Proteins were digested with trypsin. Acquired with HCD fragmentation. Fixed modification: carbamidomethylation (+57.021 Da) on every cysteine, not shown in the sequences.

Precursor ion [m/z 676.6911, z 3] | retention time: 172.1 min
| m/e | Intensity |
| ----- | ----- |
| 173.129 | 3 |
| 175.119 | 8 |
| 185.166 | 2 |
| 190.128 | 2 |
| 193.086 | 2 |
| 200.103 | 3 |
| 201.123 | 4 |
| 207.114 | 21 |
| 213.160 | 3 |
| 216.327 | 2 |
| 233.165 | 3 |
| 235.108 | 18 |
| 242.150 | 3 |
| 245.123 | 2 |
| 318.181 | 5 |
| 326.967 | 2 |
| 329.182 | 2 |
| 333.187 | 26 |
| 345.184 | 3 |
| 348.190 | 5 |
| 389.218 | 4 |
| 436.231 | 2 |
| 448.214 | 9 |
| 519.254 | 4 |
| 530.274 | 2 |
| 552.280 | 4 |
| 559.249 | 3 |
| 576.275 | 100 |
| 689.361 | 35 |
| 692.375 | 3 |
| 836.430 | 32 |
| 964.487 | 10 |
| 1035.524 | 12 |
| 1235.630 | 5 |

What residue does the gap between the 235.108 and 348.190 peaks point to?
The distance between the peaks is 113.082, which fits the residue mass of leucine or isoleucine (L/I), 113.084.

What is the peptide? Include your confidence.
AYIGFIQSLAQFLGADASR (0.99)

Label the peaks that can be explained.
y6 at 576.28, y7 at 689.36, y8 at 836.43, y3 at 333.19, a2 at 207.11, b2 at 235.11, y10 at 1035.52, y9 at 964.49, y4 at 448.21, y1 at 175.12, y12 at 1235.63, b3 at 348.19, int IGF at 318.18, b5 at 552.28, y5 at 519.25, int SL at 201.12, int FIQ at 389.22, int IQ at 242.15, int AQ at 200.10, y6-NH3 at 559.25, int SL-CO at 173.13, y7^2+ at 345.18, int IQS at 329.18, y2-NH3 at 245.12

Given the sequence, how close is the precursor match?
Expected m/z 676.6898; deviation +1.9 ppm.

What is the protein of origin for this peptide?
Nck-associated protein 1-like (NCKAP1L, P55160), residues 746 to 764.

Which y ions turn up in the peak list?
y1, y3, y4, y5, y6, y7, y8, y9, y10 and y12.

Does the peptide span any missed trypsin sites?
Zero missed sites.